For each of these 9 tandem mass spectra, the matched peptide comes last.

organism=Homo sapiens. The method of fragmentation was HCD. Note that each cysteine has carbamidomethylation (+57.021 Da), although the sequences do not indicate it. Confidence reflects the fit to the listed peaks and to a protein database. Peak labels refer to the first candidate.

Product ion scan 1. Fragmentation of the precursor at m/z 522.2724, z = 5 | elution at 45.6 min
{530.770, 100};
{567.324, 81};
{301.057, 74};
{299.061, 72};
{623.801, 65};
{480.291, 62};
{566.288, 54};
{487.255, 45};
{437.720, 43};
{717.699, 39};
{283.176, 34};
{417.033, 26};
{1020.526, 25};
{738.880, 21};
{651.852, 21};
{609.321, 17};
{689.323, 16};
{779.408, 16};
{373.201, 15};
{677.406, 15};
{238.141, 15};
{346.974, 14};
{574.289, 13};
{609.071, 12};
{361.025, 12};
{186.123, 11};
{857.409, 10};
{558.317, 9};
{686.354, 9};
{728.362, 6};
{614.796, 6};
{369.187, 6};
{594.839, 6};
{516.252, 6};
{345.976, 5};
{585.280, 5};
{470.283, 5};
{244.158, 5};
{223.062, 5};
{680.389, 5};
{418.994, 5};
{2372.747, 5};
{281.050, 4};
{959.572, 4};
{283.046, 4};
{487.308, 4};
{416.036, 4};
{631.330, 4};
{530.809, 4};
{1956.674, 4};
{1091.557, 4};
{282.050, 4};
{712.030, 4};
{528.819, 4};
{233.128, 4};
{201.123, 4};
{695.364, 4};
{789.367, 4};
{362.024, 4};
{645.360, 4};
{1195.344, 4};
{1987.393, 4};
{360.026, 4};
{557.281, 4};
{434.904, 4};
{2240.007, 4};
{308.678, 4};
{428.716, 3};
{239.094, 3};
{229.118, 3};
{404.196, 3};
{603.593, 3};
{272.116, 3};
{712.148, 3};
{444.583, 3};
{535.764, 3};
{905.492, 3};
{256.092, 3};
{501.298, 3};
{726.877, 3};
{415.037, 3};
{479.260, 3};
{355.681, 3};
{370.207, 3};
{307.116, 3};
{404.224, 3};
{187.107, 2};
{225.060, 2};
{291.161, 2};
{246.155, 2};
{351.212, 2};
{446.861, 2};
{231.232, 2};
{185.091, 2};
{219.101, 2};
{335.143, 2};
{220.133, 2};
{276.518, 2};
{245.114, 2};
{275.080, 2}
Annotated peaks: 487.308 y4, 244.158 y4^2+, 308.678 y5^2+ +E, 373.201 y6^2+ +E, 437.720 y7^2+ +E, 487.255 y8^2+ +V, 530.770 y9^2+ +S, 566.288 y10^2+ +A, 623.801 y11^2+ +D, 689.323 y12^2+ +M, 717.699 y20^3+, 779.408 y22^3+ +GK, 404.224 b8^2+, 567.324 b12^2+, 738.880 b15^2+ +PMD, 470.283 y4-NH3, 728.362 y6-NH3, 857.409 y7-NH3, 428.716 y7-H2O^2+, 557.281 y10-H2O^2+, 614.796 y11-H2O^2+, 501.298 b10-H2O^2+, 558.317 b12-H2O^2+, 185.091 internal SP, 186.123 internal GK, 187.107 internal SV, 201.123 internal VE-CO, 229.118 internal VE, 283.176 internal PGK, 351.212 internal PPR, 370.207 internal SPGK
Peptide: SSPGKPPRLVGGPMDASVEEEGVRR
Est. probability: 99%
Alternative assignments: none
Elemental formula: C109H183N35O37S; Share of listed intensity explained: 51%; Backbone bonds with an ion: 13 of 24; Species: Homo sapiens; Neutral mass: 2606.326 Da

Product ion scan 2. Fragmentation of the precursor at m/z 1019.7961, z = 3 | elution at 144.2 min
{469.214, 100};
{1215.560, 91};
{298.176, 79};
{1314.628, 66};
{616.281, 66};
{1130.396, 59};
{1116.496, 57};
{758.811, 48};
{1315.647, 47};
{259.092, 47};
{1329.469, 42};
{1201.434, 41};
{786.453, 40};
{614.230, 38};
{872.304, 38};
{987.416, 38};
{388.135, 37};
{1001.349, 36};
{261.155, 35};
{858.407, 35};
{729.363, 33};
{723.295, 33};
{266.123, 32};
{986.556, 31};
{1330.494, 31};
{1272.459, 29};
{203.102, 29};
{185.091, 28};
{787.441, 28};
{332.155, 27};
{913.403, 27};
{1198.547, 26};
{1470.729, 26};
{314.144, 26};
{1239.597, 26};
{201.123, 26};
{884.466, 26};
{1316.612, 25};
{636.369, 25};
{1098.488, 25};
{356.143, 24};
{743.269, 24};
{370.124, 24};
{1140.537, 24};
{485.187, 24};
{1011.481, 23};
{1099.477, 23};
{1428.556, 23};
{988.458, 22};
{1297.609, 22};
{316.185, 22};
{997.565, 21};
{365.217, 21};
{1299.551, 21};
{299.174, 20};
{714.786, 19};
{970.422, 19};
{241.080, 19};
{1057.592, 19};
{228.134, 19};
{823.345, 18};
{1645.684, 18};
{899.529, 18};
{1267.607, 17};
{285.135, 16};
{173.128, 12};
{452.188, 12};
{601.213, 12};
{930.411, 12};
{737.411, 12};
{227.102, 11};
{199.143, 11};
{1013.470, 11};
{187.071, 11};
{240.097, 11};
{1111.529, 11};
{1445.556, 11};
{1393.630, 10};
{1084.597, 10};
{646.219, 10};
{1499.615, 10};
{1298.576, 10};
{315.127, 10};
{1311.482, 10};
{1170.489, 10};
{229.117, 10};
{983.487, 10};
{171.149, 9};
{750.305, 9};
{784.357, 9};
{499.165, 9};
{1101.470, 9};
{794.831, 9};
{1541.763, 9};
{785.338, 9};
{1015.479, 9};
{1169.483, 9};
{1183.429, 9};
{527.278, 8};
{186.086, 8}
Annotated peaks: 332.155 y3 +QQG, 469.214 y4 +H, 616.281 y5 +F, 729.363 y6 +L, 858.407 y7 +E, 1116.496 y9 +EE, 1215.560 y10 +V, 1314.628 y11 +V, 1470.729 y13 +GV, 1541.763 y14 +A, 203.102 b2 +TT, 316.185 b3 +I, 186.086 y2-H2O, 187.071 y2-NH3, 314.144 y3-H2O, 315.127 y3-NH3, 452.188 y4-NH3, 970.422 y8-NH3, 1098.488 y9-H2O, 1297.609 y11-NH3, 185.091 b2-H2O, 298.176 b3-H2O, 1169.483 b10-H2O, 228.134 internal AGV, 356.143 internal PEE, 370.124 internal EEE-H2O, 388.135 internal EEE, 485.187 internal PEEE, 614.230 internal PEEEE, 743.269 internal PEEEEE, 1170.489 b10-H2O isotope
Peptide: TTIPEEEEEEEEAAGVVVEEELFHQQG
Est. probability: 99%
Alternative assignments: none
Elemental formula: C130H197N31O54; Share of listed intensity explained: 41%; Backbone bonds with an ion: 12 of 26; Species: Homo sapiens; Neutral mass: 3056.366 Da

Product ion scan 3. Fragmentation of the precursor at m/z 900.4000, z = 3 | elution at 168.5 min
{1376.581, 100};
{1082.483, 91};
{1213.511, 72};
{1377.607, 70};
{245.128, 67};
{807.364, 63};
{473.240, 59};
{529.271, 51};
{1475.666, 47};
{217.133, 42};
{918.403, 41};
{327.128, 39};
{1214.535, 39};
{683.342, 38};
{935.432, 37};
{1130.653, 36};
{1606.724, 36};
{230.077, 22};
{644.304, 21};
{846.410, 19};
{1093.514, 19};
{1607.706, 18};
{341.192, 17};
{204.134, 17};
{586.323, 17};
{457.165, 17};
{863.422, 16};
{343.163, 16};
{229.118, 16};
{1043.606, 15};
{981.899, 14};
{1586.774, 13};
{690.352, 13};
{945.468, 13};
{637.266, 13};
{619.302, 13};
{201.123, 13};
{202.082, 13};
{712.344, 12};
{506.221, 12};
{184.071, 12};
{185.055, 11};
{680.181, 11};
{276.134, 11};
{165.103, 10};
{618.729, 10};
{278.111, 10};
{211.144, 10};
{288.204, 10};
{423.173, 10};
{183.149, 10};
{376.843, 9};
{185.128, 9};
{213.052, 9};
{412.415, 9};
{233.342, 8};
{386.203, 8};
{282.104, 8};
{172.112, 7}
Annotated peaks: 204.134 y2 +GK, 341.192 y3 +H, 529.271 y5 +ST, 644.304 y6 +D, 807.364 y7 +Y, 935.432 y8 +Q, 1082.483 y9 +F, 1213.511 y10 +M, 1376.581 y11 +Y, 1475.666 y12 +V, 1606.724 y13 +M, 230.077 b2 +ND, 327.128 b3 +P, 918.403 y8-NH3, 213.052 b2-NH3, 457.165 b4-NH3, 202.082 a2, 201.123 internal ID-CO, 217.133 internal PF-CO, 229.118 internal ID, 245.128 internal PF, 276.134 internal FQ, 473.240 internal DPFI, 586.323 internal PFIDL
Peptide: NDPFIDLN(+0.98)YMVYMFQYDSTHGK
Est. probability: 85%
Alternative assignments: NDPFIDLNYMVYMFQYDSTHGK isolated at M+1 15%
Elemental formula: C123H171N27O38S2; Share of listed intensity explained: 62%; Backbone bonds with an ion: 13 of 21; Species: Homo sapiens; Neutral mass: 2698.178 Da

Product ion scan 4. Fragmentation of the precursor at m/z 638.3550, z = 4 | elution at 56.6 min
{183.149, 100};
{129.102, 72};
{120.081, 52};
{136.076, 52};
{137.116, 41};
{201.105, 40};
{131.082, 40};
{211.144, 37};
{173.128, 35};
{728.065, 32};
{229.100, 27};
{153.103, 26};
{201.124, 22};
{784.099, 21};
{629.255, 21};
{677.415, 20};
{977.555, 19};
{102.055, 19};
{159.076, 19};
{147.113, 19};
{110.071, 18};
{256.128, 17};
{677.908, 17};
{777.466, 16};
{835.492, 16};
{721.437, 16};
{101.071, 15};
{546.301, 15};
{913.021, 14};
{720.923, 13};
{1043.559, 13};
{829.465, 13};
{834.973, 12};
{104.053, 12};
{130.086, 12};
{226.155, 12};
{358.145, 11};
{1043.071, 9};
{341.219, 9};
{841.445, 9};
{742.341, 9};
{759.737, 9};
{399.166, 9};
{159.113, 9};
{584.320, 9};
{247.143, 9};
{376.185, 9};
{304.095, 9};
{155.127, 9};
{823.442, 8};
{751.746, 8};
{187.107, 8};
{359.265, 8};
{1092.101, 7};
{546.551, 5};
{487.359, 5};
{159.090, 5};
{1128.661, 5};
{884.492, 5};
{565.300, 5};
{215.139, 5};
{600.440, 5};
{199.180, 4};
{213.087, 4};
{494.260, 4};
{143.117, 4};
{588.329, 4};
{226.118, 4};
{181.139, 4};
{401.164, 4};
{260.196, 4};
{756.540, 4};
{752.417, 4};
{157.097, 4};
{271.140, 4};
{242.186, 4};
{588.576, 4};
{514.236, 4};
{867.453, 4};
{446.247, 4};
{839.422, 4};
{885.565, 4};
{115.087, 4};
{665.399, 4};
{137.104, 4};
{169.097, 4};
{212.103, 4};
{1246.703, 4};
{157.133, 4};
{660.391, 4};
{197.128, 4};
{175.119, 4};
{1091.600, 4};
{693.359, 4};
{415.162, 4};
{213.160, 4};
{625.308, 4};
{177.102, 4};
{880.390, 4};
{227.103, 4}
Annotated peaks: 147.113 y1 +K, 260.196 y2 +I, 359.265 y3 +V, 487.359 y4 +K, 600.440 y5 +L, 756.540 y7 +GV, 885.565 y8 +E, 1128.661 y10 +QD, 677.415 y12^2+ +PK, 720.923 y13^2+ +S, 777.466 y14^2+ +I, 834.973 y15^2+ +D, 913.021 y17^2+ +GV, 977.555 y18^2+ +E, 1043.071 y19^2+ +M, 1091.600 y20^2+ +P, 728.065 y20^3+, 159.076 b2 +SA, 256.128 b3 +P, 129.102 y1-H2O, 130.086 y1-NH3, 242.186 y2-H2O, 131.082 a2, 358.145 internal PME, 401.164 internal EGVD, 415.162 internal PMEG, 514.236 internal PMEGV, 629.255 internal PMEGVD, 101.071 immonium Q, 102.055 immonium E, 104.053 immonium M, 1092.101 y20^2+ isotope
Peptide: SAPLPMEGVDISPKQDEGVLKVIK
Est. probability: 99%
Alternative assignments: none
Elemental formula: C113H192N28O36S; Share of listed intensity explained: 35%; Backbone bonds with an ion: 18 of 23; Species: Homo sapiens; Neutral mass: 2549.391 Da

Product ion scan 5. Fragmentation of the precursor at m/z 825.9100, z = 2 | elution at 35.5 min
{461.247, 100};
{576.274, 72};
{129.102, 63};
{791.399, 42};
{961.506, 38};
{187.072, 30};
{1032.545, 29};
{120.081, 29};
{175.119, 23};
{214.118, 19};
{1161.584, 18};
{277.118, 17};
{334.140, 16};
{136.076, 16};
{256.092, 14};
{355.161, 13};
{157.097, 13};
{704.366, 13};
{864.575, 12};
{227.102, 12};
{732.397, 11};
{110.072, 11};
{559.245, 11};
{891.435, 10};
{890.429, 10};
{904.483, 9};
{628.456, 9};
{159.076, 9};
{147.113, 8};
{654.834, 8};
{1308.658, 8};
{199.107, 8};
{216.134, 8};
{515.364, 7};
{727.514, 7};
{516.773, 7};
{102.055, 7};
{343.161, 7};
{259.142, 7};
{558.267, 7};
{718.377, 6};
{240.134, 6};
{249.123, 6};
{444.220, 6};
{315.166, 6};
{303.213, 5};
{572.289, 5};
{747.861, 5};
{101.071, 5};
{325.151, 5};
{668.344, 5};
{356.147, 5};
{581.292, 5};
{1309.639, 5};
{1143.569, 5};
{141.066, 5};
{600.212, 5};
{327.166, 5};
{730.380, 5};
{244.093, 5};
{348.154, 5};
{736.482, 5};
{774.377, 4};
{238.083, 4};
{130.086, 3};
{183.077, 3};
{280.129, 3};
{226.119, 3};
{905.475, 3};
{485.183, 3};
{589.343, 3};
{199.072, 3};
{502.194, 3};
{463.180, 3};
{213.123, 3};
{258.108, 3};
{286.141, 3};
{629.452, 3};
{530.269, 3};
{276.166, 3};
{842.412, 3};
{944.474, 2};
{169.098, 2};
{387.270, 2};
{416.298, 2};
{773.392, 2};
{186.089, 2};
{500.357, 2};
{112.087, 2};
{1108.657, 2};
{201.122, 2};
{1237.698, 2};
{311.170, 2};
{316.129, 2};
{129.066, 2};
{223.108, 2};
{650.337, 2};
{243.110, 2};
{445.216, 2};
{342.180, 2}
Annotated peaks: 175.119 y1 +R, 276.166 y2 +T, 461.247 y4 +GQ, 576.274 y5 +N(+0.98), 704.366 y6 +K, 791.399 y7 +S, 904.483 y8 +I, 961.506 y9 +G, 1032.545 y10 +A, 516.773 y10^2+, 1161.584 y11 +E, 581.292 y11^2+, 1308.658 y12 +F, 654.834 y12^2+, 747.861 y14^2+ +GE, 157.097 b2 +GV, 214.118 b3 +G, 343.161 b4 +E, 259.142 y2-NH3, 444.220 y4-NH3, 558.267 y5-H2O, 559.245 y5-NH3, 773.392 y7-H2O, 774.377 y7-NH3, 944.474 y9-NH3, 1143.569 y11-H2O, 572.289 y11-H2O^2+, 325.151 b4-H2O, 129.102 a2, 315.166 a4, 129.066 internal AG, 159.076 internal GE-CO, 186.089 internal GQ, 187.072 internal GE, 201.122 internal IS, 216.134 internal SK, 249.123 internal EF-CO, 258.108 internal EAG, 277.118 internal EF, 286.141 internal VGE, 316.129 internal GEF-H2O, 334.140 internal GEF, 348.154 internal FEA, 463.180 internal GEFE, 101.071 immonium Q, 102.055 immonium E, 112.087 immonium R-NH3, 120.081 immonium F
Peptide: GVGEFEAGISKN(+0.98)GQTR
Est. probability: 99%
Alternative assignments: none
Elemental formula: C69H111N21O26; Share of listed intensity explained: 71%; Backbone bonds with an ion: 13 of 15; Neutral mass: 1649.805 Da

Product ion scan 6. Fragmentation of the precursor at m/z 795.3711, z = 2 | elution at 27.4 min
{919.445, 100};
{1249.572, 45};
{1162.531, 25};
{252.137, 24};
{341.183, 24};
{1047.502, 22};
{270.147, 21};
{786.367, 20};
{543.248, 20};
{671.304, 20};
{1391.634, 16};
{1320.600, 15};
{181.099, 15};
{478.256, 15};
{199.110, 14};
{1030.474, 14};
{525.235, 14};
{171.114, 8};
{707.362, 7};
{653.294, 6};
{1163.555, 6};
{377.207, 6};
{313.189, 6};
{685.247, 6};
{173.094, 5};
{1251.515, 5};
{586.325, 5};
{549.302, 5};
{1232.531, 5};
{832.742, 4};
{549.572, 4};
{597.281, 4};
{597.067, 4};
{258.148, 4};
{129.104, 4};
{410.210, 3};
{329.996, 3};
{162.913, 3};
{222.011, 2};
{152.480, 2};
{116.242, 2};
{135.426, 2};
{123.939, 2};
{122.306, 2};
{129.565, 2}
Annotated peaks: 377.207 y3 +TEK, 478.256 y4 +T, 707.362 y7 +SAA, 919.445 y9 +PD, 1047.502 y10 +Q, 1162.531 y11 +D, 1249.572 y12 +S, 1320.600 y13 +A, 1391.634 y14 +A, 199.110 b2 +PT, 270.147 b3 +A, 341.183 b4 +A, 543.248 b6 +SD, 671.304 b7 +Q, 129.104 y1-H2O, 258.148 y2-H2O, 1030.474 y10-NH3, 1232.531 y12-NH3, 181.099 b2-H2O, 252.137 b3-H2O, 410.210 b5-H2O, 525.235 b6-H2O, 653.294 b7-H2O, 171.114 a2, 313.189 a4, 786.367 p-H2O^2+, 173.094 internal TA
Peptide: PTAASDQPDSAATTEK
Est. probability: 99%
Alternative assignments: none
Elemental formula: C64H104N18O29; Share of listed intensity explained: 89%; Backbone bonds with an ion: 9 of 15; Species: Homo sapiens; Neutral mass: 1588.728 Da

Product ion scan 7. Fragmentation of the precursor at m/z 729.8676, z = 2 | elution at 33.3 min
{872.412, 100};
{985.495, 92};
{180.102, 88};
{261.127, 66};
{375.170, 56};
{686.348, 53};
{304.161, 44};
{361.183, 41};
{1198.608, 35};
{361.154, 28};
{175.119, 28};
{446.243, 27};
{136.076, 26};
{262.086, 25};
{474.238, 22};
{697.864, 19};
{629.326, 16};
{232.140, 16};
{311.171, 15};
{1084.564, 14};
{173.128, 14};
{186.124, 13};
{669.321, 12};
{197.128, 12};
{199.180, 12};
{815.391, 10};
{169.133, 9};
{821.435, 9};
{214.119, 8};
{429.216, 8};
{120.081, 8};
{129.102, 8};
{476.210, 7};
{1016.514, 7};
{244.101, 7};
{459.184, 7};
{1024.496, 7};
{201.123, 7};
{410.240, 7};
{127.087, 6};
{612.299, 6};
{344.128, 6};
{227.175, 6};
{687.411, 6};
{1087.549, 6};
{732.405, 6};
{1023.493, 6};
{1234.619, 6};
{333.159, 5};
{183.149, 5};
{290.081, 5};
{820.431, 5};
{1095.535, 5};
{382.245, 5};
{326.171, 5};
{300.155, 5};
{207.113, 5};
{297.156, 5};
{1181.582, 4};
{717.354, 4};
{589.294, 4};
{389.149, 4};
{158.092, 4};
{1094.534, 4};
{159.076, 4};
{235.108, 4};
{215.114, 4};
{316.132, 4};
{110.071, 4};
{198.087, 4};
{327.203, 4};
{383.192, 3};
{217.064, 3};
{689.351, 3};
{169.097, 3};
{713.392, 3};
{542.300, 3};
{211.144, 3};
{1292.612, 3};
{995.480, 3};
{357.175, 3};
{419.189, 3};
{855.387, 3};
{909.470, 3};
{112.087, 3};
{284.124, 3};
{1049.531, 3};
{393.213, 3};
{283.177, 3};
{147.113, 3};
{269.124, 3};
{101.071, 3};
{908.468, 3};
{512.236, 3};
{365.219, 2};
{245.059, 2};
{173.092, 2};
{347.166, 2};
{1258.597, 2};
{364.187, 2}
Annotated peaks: 232.140 y2 +RG, 361.183 y3 +E, 476.210 y4 +D, 589.294 y5 +I, 686.348 y6 +P, 815.391 y7 +E, 872.412 y8 +G, 985.495 y9 +I, 1084.564 y10 +V, 1198.608 y11 +N, 261.127 b2 +IM(+15.99), 375.170 b3 +N, 474.238 b4 +V, 215.114 y2-NH3, 459.184 y4-NH3, 669.321 y6-NH3, 855.387 y8-NH3, 1181.582 y11-NH3, 197.128 b2-CH4SO, 311.171 b3-CH4SO, 410.240 b4-CH4SO, 446.243 a4, 697.864 p-CH4SO^2+, 183.149 internal PI-CO, 186.124 internal NV-CO, 211.144 internal PI, 214.119 internal NV, 262.086 internal M(+15.99)N, 284.124 internal GEP, 300.155 internal IGE, 326.171 internal PID, 327.203 internal NVI, 361.154 internal M(+15.99)NV, 112.087 immonium R-NH3
Peptide: IM(+15.99)NVIGEPIDERG
Est. probability: 99%
Alternative assignments: none
Elemental formula: C61H103N17O22S; Share of listed intensity explained: 60%; Backbone bonds with an ion: 10 of 12; Species: Homo sapiens; Neutral mass: 1457.721 Da

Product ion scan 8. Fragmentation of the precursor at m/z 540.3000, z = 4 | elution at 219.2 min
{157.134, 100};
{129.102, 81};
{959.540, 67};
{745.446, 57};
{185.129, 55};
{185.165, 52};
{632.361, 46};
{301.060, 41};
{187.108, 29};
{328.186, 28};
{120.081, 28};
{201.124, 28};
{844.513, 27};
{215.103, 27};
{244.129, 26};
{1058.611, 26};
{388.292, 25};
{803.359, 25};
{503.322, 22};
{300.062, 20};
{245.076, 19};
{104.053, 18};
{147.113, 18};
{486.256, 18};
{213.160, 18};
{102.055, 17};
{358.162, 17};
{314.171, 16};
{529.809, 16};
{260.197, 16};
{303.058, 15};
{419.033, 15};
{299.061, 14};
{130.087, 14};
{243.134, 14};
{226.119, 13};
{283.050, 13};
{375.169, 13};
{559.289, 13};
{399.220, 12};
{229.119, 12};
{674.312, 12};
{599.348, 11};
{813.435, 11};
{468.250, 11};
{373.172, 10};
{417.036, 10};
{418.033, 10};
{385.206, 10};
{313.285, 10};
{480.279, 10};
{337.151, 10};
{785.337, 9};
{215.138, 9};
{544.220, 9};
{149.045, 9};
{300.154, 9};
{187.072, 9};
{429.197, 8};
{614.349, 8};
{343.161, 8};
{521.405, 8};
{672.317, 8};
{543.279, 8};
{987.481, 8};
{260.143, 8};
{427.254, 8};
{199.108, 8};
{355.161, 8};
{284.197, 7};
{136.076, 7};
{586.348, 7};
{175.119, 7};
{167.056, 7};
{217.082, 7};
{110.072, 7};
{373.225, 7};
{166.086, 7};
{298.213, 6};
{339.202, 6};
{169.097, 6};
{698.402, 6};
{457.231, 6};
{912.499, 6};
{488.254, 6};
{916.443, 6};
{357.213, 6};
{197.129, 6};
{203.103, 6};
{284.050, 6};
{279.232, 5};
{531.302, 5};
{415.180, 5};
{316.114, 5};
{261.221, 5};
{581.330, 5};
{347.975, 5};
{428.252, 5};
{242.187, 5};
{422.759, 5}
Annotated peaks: 147.113 y1 +K, 260.197 y2 +L, 388.292 y3 +K, 503.322 y4 +D, 632.361 y5 +E, 745.446 y6 +I, 373.225 y6^2+, 844.513 y7 +V, 422.759 y7^2+, 959.540 y8 +D, 480.279 y8^2+, 1058.611 y9 +V, 529.809 y9^2+, 586.348 y10^2+ +L, 260.143 b2 +MK, 375.169 b3 +D, 488.254 b4 +L, 559.289 b5 +A, 674.312 b6 +D, 803.359 b7 +E, 916.443 b8 +L, 987.481 b9 +A, 129.102 y1-H2O, 130.087 y1-NH3, 242.187 y2-H2O, 614.349 y5-H2O, 284.197 internal ALV, 298.213 internal LAL, 300.154 internal DLA, 314.171 internal ELA, 316.114 internal ADE, 328.186 internal LVD, 355.161 internal EDK-H2O, 357.213 internal KDL, 358.162 internal DEL, 373.172 internal EDK, 399.220 internal ALVD, 415.180 internal DLAD, 427.254 internal ELAL, 428.252 internal KDLA, 429.197 internal LADE, 457.231 internal DVIE, 486.256 internal IEDK, 102.055 immonium E, 104.053 immonium M
Peptide: MKDLADELALVDVIEDKLK
Est. probability: 99%
Alternative assignments: none
Elemental formula: C95H164N22O32S; Share of listed intensity explained: 48%; Backbone bonds with an ion: 17 of 18; Species: Homo sapiens; Neutral mass: 2157.171 Da

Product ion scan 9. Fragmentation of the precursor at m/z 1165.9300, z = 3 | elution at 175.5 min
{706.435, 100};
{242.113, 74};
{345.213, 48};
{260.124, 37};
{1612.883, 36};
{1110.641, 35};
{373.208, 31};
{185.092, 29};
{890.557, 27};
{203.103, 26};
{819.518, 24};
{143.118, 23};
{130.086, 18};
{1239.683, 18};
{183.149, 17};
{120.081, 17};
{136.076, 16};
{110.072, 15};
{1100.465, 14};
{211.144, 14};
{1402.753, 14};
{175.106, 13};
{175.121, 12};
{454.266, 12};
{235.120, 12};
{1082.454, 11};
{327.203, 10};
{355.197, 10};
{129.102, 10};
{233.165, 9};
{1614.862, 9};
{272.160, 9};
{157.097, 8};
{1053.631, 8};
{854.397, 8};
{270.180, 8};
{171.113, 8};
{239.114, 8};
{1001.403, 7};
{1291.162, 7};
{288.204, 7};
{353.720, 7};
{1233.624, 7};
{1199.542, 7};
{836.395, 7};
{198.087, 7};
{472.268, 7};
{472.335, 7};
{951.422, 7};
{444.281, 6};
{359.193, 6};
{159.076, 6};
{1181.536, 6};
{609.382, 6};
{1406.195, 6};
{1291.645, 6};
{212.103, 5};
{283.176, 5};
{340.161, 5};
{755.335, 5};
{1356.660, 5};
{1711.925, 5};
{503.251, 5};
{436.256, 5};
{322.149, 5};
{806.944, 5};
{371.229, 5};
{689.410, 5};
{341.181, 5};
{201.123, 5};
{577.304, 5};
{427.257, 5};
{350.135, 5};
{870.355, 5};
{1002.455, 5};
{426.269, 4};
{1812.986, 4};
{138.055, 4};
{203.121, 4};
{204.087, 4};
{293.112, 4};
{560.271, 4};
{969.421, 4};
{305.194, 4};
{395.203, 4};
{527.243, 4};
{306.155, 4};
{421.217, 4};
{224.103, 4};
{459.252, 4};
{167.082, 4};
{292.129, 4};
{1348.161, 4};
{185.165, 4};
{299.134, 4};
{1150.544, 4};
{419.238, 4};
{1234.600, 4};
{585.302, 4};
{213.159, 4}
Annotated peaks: 175.121 y1 +R, 288.204 y2 +L, 609.382 y5 +HAI, 305.194 y5^2+, 706.435 y6 +P, 353.720 y6^2+, 819.518 y7 +L, 890.557 y8 +A, 1053.631 y9 +Y, 1110.641 y10 +G, 1239.683 y11 +E, 1402.753 y12 +Y, 1612.883 y14 +PI, 806.944 y14^2+, 1711.925 y15 +V, 503.251 b5, 560.271 b6 +G, 836.395 b17^2+, 689.410 y6-NH3, 345.213 y6-NH3^2+, 242.113 internal TTG-H2O, 260.124 internal TTG, 270.180 internal GIV, 272.160 internal TGI, 292.129 internal GYA, 306.155 internal PHA, 350.135 internal YEG, 371.229 internal TGIV, 373.208 internal TTGI, 395.203 internal GVTH, 419.238 internal ALPH, 110.072 immonium H, 136.076 immonium Y
Peptide: SGRTTGIVMDSGDGVTHIVPIYEGYALPHAILR
Est. probability: 90%
Alternative assignments: none
Elemental formula: C155H247N43O47S; Share of listed intensity explained: 53%; Backbone bonds with an ion: 15 of 32; Species: Homo sapiens; Neutral mass: 3494.768 Da